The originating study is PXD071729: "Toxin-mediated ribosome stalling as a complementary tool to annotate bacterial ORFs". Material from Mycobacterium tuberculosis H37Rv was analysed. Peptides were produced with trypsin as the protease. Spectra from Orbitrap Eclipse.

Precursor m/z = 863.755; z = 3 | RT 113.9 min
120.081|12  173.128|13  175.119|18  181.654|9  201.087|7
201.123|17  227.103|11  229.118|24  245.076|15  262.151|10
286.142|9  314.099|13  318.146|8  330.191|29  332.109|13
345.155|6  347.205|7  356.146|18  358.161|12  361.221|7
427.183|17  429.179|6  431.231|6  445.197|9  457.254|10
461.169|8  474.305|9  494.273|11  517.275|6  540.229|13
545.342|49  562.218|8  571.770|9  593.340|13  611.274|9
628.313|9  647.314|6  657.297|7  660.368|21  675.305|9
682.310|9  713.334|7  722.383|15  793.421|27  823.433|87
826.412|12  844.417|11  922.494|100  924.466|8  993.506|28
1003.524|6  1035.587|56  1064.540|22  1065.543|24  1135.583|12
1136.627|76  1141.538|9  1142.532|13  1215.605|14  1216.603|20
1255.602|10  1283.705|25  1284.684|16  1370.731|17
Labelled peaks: 175.119 -> y1 +R | 347.205 -> y3 +AT | 494.273 -> y4 +F | 593.340 -> y5 +V | 722.383 -> y6 +E | 793.421 -> y7 +A | 993.506 -> y9 +AE | 1064.540 -> y10 +A | 1135.583 -> y11 +A | 201.123 -> b2 +TV | 844.417 -> b8 | 713.334 -> b7-H2O | 826.412 -> b8-H2O | 173.128 -> a2 | 286.142 -> internal VGE | 345.155 -> internal TWG | 356.146 -> internal PEE | 427.183 -> internal PEEA | 540.229 -> internal PSPEE | 120.081 -> imm. F | 1065.543 -> y10 M+1
Best candidate: TVGETWGLPSPEEAAAAEAEVFATR
Confidence: 0.90
PTMs: none | Calculated monoisotopic mass: 2588.2395 Da | Intensity explained: 28% | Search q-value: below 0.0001 | From protein: ESX-1 secretion-associated protein EspD (espD, P9WJD5) | Observed mass: 2588.243 Da | Residues whose order the peaks leave open: T1-V2, G3-L8, P9-A14, A17-E18, A23-T24
Another precursor seems to contribute: IDESFTLVYDALVSR (2+), giving 229.118 -> b2 | 262.151 -> y2 | 358.161 -> b3 | 361.221 -> y3 | 445.197 -> b4 | 474.305 -> y4 | 545.342 -> y5 | 660.368 -> y6 | 823.433 -> y7 | 1035.587 -> y9 | 1136.627 -> y10 | 1283.705 -> y11 | 1370.731 -> y12